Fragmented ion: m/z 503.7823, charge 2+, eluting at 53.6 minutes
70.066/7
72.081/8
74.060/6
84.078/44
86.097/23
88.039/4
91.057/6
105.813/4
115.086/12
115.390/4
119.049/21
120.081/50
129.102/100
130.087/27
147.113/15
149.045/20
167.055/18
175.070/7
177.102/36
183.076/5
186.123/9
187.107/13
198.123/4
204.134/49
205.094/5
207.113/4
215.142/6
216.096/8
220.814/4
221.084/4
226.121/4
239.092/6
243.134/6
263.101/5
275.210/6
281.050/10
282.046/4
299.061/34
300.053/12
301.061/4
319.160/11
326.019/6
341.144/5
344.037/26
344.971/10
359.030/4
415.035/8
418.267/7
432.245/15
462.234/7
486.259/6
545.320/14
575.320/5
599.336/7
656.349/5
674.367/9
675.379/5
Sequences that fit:
1. GFKEILDGK: 99%
Modified residues: none | Cleavages seen: 7 of 8 | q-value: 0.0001 | Species: Streptococcus pneumoniae | Order not shown by the fragments: G1-F2
Ions assigned: 129.102 -> y1-H2O+, 120.081 -> immonium F, 204.134 -> y2+, 177.102 -> a2+, 130.087 -> y1-NH3+, 86.097 -> immonium L/I, 147.113 -> y1+, 432.245 -> y4+, 187.107 -> y2-NH3+, 319.160 -> y3+, 186.123 -> y2-H2O+, 674.367 -> y6+, 462.234 -> b4+, 575.320 -> b5+, 205.094 -> b2+, 88.039 -> immonium D

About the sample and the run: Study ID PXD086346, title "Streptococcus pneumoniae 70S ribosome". Sample organism: Streptococcus pneumoniae TIGR4. The study checks for ribosomal protein bL27 and its N-terminal processing in purified 70S ribosomes of Streptococcus pneumoniae. Ribosomes from wild-type TIGR4 are compared with those from a TIGR4 mutant lacking the Prp protease, one run each. Experimental condition: strain: TIGR4; material: purified 70S ribosome; extract: in-gel trypsin digest, three gel slices. Cleaved with trypsin. Data were collected on Q Exactive HF.